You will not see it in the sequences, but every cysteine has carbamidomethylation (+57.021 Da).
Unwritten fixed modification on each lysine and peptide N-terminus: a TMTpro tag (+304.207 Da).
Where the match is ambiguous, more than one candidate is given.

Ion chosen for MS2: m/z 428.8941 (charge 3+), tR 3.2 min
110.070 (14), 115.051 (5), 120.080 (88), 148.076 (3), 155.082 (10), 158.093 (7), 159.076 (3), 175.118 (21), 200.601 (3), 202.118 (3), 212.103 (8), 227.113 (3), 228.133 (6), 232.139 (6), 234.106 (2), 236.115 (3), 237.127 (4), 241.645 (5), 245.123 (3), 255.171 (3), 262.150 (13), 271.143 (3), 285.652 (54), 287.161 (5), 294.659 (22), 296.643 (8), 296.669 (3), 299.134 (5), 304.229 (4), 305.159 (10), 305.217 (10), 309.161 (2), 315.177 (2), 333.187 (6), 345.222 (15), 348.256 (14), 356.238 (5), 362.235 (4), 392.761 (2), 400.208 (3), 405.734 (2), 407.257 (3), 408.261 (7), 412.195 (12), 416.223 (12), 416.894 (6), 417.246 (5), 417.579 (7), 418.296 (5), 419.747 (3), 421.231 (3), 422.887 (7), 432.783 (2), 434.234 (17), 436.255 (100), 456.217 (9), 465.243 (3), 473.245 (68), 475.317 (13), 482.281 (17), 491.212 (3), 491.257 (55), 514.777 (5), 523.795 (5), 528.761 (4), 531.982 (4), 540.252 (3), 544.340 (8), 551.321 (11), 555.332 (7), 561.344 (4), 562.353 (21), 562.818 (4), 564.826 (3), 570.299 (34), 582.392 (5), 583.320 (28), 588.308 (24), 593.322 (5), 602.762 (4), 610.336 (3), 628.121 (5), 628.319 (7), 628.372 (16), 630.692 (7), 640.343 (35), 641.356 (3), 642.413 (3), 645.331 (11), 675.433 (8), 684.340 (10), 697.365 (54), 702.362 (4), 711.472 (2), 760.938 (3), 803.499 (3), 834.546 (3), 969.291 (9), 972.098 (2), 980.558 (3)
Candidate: MFGGPGTASR (prob. 0.99)
PTMs: only the fixed ones; Formula: C49[13C]7H90N14[15N]2O16S; Theoretical neutral mass: 1283.6617 Da; Error: -1.0 ppm; Intensity explained: 64%; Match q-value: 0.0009; Protein match: Vimentin (VIM, P08670); Residues: 14-23; Taxon: Homo sapiens; Measured neutral mass: 1283.660 Da
Assigned peaks: y1 = 175.12 | y2 = 262.15 | y3 = 333.19 | y4 = 434.23 | y5 = 491.26 | y6 = 588.31 | y6++ = 294.66 | y7 = 645.33 | b1 = 436.26 | b2 = 583.32 | b3 = 640.34 | b4 = 697.37 | y1-NH3 = 158.09 | y2-NH3 = 245.12 | y3-H2O = 315.18 | y4-H2O = 416.22 | y5-H2O = 473.25 | y5-H2O++ = 237.13 | y6-H2O = 570.30 | y6-H2O++ = 285.65 | y8-H2O = 684.34 | a1 = 408.26 | a2 = 555.33 | prec-H2O+++ = 422.89 | int(GG) = 115.05 | int(GP) = 155.08 | int(GT) = 159.08 | int(GGP) = 212.10 | imm. F = 120.08

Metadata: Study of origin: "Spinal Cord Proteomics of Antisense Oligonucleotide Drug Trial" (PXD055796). Taxon: Homo sapiens. The sample: run type: fraction series; material: spinal cord tissue; extract: high-pH reversed-phase peptide fraction; fraction: 05. Peptides were produced with trypsin as the protease. The instrument in this experiment was Orbitrap Astral; ions were fragmented by HCD.